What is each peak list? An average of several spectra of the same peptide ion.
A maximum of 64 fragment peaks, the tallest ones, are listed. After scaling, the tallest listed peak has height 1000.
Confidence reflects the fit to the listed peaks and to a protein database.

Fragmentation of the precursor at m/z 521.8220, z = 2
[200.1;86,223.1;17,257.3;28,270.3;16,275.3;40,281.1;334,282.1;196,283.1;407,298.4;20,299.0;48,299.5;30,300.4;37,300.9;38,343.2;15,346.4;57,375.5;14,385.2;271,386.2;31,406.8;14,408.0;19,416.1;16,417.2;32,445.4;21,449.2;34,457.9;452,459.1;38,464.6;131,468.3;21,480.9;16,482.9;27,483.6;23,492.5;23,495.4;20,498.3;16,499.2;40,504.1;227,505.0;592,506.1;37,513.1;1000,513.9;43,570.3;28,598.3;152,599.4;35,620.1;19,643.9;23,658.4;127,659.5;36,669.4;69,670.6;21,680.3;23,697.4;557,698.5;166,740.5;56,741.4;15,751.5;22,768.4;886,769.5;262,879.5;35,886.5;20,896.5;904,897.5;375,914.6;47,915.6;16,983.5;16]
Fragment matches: [(275.3, "y2"), (445.4, "y4"), (658.4, "y6"), (886.5, "y8"), (385.2, "b3"), (499.2, "b4"), (598.3, "b5"), (697.4, "b6"), (768.4, "b7"), (896.5, "b8"), (680.3, "b6-NH3"), (879.5, "b8-NH3"), (570.3, "a5"), (669.4, "a6"), (740.5, "a7"), (513.1, "precursor-H2O(2+)"), (386.2, "b3 13C"), (599.4, "b5 13C"), (659.5, "y6 13C"), (698.5, "b6 13C"), (769.5, "b7 13C"), (897.5, "b8 13C")]
First choice: RLDNVVAKK, secure
Formula: C45H83N15O13; Theoretical neutral mass: 1041.6295 Da; Intensity explained: 61%; Backbone bonds with an ion: 7 of 8; Protein's organism: Rattus norvegicus; Residues the ladder does not order: L2-D3

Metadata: Sample origin: Rattus norvegicus. How were the ions fragmented? By CID. Fragment m/z values are accurate only to about 0.5.